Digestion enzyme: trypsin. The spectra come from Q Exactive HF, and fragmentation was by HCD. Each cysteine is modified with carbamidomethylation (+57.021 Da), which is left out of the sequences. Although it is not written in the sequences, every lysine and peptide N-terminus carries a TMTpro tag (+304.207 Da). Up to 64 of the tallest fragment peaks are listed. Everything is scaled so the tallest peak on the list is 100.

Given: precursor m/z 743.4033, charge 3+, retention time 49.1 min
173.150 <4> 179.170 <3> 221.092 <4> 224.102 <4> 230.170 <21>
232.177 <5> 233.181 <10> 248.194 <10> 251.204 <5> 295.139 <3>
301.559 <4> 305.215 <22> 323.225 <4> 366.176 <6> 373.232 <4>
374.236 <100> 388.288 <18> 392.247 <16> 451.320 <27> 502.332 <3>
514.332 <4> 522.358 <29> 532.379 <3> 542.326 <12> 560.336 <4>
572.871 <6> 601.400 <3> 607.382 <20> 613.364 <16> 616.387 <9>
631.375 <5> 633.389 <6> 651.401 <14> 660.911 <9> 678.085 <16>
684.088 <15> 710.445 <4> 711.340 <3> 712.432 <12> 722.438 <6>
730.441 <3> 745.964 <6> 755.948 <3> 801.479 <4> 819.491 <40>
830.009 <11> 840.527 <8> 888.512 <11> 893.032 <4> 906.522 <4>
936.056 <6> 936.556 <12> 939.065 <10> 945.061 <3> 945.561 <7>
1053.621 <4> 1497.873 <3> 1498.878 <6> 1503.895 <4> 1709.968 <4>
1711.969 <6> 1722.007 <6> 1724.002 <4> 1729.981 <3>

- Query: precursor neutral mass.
  2227.188 Da, calculated as (m/z − 1.00728) × 3.

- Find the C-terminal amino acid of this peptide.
  The residue is lysine (K).

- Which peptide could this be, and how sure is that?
  S[Phospho]PAAVKS[Phospho]PAEAK
Reliability: 99%

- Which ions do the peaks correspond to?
  451.320 y1, 522.358 y2, 651.401 y3, 722.438 y4, 819.491 y5, 711.340 b4, 633.389 y3-H2O, 801.479 y5-H2O, 888.512 y6-H3PO4, 660.911 y7-H3PO4++, 710.445 y8-H3PO4++, 745.964 y9-H3PO4++, 830.009 y11-H3PO4++, 542.326 b3-H3PO4, 613.364 b4-H3PO4, 712.432 b5-H3PO4, 572.871 b6-H3PO4++, 305.215 intact tag

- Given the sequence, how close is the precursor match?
  The calculated value is m/z 743.4018, and the resulting error is +2.0 ppm.

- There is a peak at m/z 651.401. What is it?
  The ion y3 accounts for m/z 651.401: the last 3 residues (EAK), charge 1+.